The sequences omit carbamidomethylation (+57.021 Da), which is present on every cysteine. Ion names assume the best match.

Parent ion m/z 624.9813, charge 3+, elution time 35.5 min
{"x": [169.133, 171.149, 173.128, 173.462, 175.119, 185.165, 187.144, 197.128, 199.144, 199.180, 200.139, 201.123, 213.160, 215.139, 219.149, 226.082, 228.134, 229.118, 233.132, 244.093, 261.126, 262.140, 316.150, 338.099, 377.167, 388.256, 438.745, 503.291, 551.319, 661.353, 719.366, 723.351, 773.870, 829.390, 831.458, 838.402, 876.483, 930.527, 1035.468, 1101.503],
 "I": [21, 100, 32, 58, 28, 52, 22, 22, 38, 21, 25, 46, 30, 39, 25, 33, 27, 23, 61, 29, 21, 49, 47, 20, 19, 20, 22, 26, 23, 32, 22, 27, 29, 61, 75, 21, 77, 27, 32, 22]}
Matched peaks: 171.149: a(2); 829.390: y(15)-NH3 2+; 262.140: y(2); 199.144: b(2); 773.870: y(14) 2+; 1101.503: y(9); 377.167: y(3)
Candidate sequences:
1. VVQGGAIFHQSCLVDDK (confidence 0.90)
Modifications: only the fixed ones; Formula: C81H129N23O26S; Theoretical neutral mass: 1871.9200 Da; Intensity explained: 23%; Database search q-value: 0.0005

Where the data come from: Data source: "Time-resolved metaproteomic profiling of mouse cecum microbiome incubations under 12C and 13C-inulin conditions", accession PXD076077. The proteins had been digested by trypsin. Fragmentation by HCD; spectra measured on Orbitrap Fusion.